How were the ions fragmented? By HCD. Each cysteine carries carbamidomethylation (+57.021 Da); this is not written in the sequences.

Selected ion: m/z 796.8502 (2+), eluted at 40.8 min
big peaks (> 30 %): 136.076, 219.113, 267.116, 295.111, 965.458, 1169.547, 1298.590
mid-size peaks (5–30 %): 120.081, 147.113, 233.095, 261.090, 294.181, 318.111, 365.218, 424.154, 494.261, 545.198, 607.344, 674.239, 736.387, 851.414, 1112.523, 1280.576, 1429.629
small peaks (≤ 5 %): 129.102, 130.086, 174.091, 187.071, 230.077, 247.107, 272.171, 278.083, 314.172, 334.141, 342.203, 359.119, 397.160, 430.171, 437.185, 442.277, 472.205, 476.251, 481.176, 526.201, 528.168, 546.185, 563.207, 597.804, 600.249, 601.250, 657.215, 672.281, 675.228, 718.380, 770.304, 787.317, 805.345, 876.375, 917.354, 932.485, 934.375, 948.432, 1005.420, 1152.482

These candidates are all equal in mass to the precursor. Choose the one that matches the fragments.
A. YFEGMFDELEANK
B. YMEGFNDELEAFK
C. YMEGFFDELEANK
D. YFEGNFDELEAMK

B, sequence YMEGFNDELEAFK. Matches among the b and y ions: 3 for A, 15 for B, 9 for C and 2 for D.

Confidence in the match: near certain
Ions assigned:
y1+	147.113
y2+	294.181
y3+	365.218
y4+	494.261
y5+	607.344
y6+	736.387
y7+	851.414
y8+	965.458
y9+	1112.523
y10+	1169.547
y11+	1298.590
y12+	1429.629
b2+	295.111
b3+	424.154
b4+	481.176
y1-H2O+	129.102
y1-NH3+	130.086
y4-H2O+	476.251
y6-H2O+	718.380
y8-NH3+	948.432
y11-H2O+	1280.576
a2+	267.116
int(EG)	187.071
int(AF)	219.113
int(ND)	230.077
int(ME-CO)	233.095
int(ME)	261.090
int(LEA)	314.172
int(MEG)	318.111
int(EGF)	334.141
int(NDE)	359.119
int(NDEL)	472.205
imm. F	120.081
imm. Y	136.076